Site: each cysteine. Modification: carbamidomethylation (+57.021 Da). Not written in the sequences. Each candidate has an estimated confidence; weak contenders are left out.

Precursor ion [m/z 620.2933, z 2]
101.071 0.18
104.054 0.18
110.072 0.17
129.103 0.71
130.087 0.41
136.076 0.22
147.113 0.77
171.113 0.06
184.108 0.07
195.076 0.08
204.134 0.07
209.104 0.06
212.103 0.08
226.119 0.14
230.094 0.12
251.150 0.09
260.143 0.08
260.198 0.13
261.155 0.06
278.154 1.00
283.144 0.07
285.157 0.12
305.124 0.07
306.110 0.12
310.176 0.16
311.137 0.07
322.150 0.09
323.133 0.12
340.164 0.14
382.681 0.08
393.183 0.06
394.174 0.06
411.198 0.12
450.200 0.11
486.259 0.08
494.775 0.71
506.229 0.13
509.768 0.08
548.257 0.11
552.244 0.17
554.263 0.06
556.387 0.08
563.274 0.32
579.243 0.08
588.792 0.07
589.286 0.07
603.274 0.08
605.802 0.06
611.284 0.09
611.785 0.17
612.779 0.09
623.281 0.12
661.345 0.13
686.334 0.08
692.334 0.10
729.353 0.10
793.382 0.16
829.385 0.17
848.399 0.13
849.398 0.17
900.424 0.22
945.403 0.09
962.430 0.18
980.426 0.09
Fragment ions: y1 +K (147.113) | y2 +M (278.154) | y3 +N[Deamidated] (393.183) | y4 +G (450.200) | y5 +E (579.243) | y6 +I (692.334) | y7 +H (829.385) | y8 +A (900.424) | y10(2+) +PQ (563.274) | b2 +NP (212.103) | b3 +Q (340.164) | b4 +A (411.198) | b5 +H (548.257) | b6 +I (661.345) | b9 +EGN[Deamidated] (962.430) | y1-H2O (129.103) | y1-NH3 (130.087) | y2-H2O (260.143) | y9-NH3(2+) (506.229) | y10-H2O(2+) (554.263) | b2-NH3 (195.076) | b3-H2O (322.150) | b3-NH3 (323.133) | b4-NH3 (394.174) | b9-NH3 (945.403) | a2 (184.108) | p-H2O(2+) (611.284) | p-NH3(2+) (611.785) | int AH (209.104) | int PQ (226.119) | int HI (251.150) | imm Q (101.071) | imm M (104.054) | imm H (110.072)
Best match: NPQAHIEGN[Deamidated]MK
Conf.: almost certain, 99%
PTMs: deamidation on N9
Molecular formula: C51H82N16O18S
Calculated monoisotopic mass: 1238.5714 Da
Matched intensity: 64%
Species: Homo sapiens
Order not shown by the fragments: none

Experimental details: The sample under study is from Homo sapiens. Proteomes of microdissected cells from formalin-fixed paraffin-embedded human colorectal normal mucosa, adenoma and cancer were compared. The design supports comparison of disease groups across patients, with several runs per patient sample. The sample: material: colorectal tissue, microdissected cells (FFPE); clinical group: adenoma. The proteins were cleaved with trypsin. For these spectra the fragmentation method was HCD.